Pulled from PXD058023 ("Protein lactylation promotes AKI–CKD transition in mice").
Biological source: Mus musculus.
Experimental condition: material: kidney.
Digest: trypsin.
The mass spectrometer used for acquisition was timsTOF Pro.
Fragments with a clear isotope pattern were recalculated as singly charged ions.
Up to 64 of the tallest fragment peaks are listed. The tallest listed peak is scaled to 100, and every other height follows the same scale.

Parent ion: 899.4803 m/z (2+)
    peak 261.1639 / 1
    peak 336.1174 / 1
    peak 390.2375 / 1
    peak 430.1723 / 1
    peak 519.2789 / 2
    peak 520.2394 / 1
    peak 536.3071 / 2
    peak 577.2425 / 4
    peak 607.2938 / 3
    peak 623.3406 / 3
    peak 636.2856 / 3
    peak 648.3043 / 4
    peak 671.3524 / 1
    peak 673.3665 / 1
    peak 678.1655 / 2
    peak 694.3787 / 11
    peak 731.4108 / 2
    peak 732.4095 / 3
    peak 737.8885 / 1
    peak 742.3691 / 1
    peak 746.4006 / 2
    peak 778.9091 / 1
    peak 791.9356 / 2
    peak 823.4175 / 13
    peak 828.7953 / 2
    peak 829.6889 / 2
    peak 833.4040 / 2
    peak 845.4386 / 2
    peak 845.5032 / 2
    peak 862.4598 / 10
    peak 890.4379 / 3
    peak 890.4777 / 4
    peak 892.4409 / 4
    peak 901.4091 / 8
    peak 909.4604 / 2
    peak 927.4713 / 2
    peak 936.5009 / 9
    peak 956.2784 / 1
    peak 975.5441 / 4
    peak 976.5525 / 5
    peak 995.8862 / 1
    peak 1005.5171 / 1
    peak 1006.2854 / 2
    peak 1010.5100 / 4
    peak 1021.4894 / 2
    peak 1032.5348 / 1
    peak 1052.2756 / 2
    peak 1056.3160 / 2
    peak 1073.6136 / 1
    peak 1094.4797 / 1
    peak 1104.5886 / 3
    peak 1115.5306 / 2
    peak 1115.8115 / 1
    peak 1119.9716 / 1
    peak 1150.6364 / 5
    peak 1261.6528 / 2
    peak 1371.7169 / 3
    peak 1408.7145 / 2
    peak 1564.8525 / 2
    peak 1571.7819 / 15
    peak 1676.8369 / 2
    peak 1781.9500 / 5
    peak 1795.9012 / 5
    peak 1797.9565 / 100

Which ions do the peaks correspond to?
prec (1797.96), y12 (1571.78), y7 (823.42), y6 (694.38), b6 (862.46), y8 (936.50), y9 (1150.64), b7 M+1 (976.55), b7 (975.54), prec-H2O^2+ (890.48), y5 (623.34), internal YEEK[hydroxyisobutyryl] (636.29), b8 (1104.59), y4 (536.31), y11 (1408.71), b6-NH3 (845.44), b4 (519.28), y10-H2O (1261.65), b3 (390.24)

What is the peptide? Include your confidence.
LIYEEK[hydroxyisobutyryl]LEASELFK - high, 90%